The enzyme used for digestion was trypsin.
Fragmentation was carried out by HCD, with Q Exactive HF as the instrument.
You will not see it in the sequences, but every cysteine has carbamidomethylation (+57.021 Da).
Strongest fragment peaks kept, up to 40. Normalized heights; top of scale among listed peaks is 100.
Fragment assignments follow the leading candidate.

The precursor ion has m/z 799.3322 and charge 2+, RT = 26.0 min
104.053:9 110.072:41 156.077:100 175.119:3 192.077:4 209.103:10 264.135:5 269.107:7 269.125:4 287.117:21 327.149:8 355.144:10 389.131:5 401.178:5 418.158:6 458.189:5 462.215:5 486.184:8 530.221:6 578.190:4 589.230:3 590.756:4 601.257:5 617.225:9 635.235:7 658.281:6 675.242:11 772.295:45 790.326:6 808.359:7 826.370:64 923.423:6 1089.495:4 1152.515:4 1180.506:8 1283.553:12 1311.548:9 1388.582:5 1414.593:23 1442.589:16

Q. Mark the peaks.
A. [(156.077, "y1 +H"), (287.117, "y2 +M"), (418.158, "y3 +M"), (578.190, "y4 +C"), (675.242, "y5 +P"), (772.295, "y6 +P"), (401.178, "b3 +ERD"), (530.221, "b4 +E"), (601.257, "b5 +A"), (658.281, "b6 +G"), (826.370, "b8 +PA"), (923.423, "b9 +P"), (462.215, "b9^2+"), (1180.506, "b11 +PC"), (590.756, "b11^2+"), (1311.548, "b12 +M"), (1442.589, "b13 +M"), (269.107, "y2-H2O"), (269.125, "b2-NH3"), (808.359, "b8-H2O"), (1152.515, "a11"), (1283.553, "a12"), (1414.593, "a13"), (790.326, "p-H2O^2+"), (355.144, "int(PPC)"), (389.131, "int(PCM)"), (486.184, "int(PPCM)"), (617.225, "int(PPCMM)"), (104.053, "imm. M"), (110.072, "imm. H")]

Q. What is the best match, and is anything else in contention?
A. ERDEAGPAPPCMMH - very strong, 99%

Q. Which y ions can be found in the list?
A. y1, y2, y3, y4, y5 and y6.

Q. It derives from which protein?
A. Tubulointerstitial nephritis antigen-like (TINAGL1, Q9GZM7), residues 299 to 312.

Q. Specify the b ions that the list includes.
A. b3, b4, b5, b6, b8, b9, b11, b12 and b13.

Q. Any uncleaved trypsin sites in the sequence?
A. No cut occurred after R2, so the count is 1.